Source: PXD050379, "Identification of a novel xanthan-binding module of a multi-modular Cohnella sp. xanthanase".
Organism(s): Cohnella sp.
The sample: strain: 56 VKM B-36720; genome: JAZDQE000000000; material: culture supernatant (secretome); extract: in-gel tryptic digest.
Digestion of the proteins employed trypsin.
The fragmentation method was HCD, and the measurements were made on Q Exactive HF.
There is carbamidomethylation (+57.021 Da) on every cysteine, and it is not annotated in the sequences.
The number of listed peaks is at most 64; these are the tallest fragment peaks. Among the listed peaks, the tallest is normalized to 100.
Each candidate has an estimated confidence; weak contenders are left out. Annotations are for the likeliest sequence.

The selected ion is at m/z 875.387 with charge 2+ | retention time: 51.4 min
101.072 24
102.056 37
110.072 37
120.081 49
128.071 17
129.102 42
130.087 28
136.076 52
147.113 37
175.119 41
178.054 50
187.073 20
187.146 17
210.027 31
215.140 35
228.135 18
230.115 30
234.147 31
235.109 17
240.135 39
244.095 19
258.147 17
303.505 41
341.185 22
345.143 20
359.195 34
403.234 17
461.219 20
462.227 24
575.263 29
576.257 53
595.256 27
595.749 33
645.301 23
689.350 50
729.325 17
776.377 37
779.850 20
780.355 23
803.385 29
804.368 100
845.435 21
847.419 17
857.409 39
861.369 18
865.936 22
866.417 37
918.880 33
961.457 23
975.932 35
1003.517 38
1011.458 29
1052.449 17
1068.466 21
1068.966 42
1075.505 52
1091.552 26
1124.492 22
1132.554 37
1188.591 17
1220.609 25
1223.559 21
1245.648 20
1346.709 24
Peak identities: 175.119: y1+ +R, 776.377: y6+, 847.419: y7+ +A, 961.457: y8+ +N, 1075.505: y9+ +N, 1188.591: y10+ +I, 187.073: b2+ +AD, 102.056: immonium E, 120.081: immonium F, 136.076: immonium Y
Best match: ADMDEINNAGAYFYR (0.99)
Explained intensity: 18%
Protein match: DUF3048 domain-containing protein (KB449_24665, A0ABT6TMS5)
Observed mass: 1748.759 Da
Stretches of unproven order: A1-D2, M3-E5, G10-Y14